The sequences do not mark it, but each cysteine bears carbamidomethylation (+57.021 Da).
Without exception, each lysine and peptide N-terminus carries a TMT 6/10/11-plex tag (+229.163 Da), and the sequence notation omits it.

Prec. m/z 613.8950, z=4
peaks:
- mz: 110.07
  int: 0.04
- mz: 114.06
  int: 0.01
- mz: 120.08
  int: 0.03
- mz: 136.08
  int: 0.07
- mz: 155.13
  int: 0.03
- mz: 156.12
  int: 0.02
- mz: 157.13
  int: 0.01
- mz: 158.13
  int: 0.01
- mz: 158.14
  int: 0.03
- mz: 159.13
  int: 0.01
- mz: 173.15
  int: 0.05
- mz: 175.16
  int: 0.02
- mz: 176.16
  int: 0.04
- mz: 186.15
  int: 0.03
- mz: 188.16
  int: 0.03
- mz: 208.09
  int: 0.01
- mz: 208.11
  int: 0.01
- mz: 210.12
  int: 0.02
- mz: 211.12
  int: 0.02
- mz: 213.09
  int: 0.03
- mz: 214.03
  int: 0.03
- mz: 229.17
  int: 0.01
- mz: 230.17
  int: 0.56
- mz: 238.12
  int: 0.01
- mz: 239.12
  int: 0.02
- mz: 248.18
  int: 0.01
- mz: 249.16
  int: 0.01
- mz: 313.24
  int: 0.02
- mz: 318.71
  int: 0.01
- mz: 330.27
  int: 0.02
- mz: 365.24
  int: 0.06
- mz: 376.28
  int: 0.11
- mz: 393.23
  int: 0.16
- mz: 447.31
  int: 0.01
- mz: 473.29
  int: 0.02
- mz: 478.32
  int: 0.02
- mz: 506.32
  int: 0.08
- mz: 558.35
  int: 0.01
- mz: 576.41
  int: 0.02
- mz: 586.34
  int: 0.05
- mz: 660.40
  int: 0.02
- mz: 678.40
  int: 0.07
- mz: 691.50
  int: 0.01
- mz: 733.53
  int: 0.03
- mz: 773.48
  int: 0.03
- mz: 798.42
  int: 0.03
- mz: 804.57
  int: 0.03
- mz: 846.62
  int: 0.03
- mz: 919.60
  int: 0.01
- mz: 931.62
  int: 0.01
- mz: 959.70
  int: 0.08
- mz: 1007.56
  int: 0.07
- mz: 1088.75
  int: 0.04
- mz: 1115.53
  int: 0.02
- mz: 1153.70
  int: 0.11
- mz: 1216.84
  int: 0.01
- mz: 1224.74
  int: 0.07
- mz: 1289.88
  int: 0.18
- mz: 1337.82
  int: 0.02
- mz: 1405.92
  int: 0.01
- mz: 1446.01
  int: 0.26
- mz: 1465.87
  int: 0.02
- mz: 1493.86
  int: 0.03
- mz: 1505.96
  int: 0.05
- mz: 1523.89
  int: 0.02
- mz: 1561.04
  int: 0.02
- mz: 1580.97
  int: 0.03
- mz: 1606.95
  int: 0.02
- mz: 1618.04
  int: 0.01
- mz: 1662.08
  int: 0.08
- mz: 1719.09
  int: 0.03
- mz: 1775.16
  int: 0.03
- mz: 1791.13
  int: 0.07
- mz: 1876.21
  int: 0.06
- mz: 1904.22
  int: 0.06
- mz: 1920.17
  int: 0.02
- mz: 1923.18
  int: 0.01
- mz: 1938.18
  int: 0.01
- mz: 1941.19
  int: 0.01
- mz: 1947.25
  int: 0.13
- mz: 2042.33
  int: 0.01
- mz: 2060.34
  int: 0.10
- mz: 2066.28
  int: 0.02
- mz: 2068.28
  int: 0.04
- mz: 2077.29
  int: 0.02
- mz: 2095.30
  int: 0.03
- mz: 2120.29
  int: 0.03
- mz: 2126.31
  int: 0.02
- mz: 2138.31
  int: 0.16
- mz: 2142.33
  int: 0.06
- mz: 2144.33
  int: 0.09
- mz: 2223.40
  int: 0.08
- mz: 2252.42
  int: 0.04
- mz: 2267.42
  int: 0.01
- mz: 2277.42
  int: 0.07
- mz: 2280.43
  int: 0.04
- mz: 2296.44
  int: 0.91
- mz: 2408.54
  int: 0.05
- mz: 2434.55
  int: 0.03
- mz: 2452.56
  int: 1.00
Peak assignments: 376.28 [y1 +K]; 733.53 [y2 +K]; 846.62 [y3 +L]; 959.70 [y4 +L]; 1088.75 [y5 +E]; 1446.01 [y6 +K]; 1561.04 [y7 +D]; 1662.08 [y8 +T]; 1775.16 [y9 +I]; 1876.21 [y10 +T]; 1947.25 [y11 +A]; 2060.34 [y12 +I]; 393.23 [b1 +Y]; 506.32 [b2 +I]; 678.40 [b4 +AT]; 1007.56 [b7 +ITD]; 1493.86 [b9 +KE]; 1606.95 [b10 +L]; 2077.29 [b12 +LK]; 2042.33 [y12-H2O]; 660.40 [b4-H2O]; 773.48 [b5-H2O]; 365.24 [a1]; 478.32 [a2]; 1465.87 [a9]; 2452.56 [precursor]; 136.08 [Y immonium]; 230.17 [whole tag]
First choice: YIATITDKELLKK - secure, 99%
Modifications: only the fixed ones
Backbone bonds with an ion: 12 of 12
Source protein: Ankyrin repeat and KH domain-containing protein 1 (ANKHD1, Q8IWZ3)
Order taken from the database: none

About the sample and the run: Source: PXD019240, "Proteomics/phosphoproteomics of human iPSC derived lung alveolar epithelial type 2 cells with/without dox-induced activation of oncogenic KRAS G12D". In terms of species, the sample is from Homo sapiens. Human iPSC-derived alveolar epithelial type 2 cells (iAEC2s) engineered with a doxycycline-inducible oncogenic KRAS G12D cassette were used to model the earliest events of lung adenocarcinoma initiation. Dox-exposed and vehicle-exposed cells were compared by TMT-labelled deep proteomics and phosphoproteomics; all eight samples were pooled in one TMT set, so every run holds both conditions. Experimental condition: strain: iPSC line with NKX2-1 GFP and SFTPC tdTomato reporters; material: iPSC-derived alveolar epithelial type 2 cells; genotype: doxycycline-inducible KRAS G12D in AAVS1; extract: whole proteome; tmt mix: doxycycline vs vehicle. enzyme=trypsin. Instrument of acquisition: Q Exactive HF-X. Fragment peaks have been charge-reduced to 1+ wherever their charge could be determined.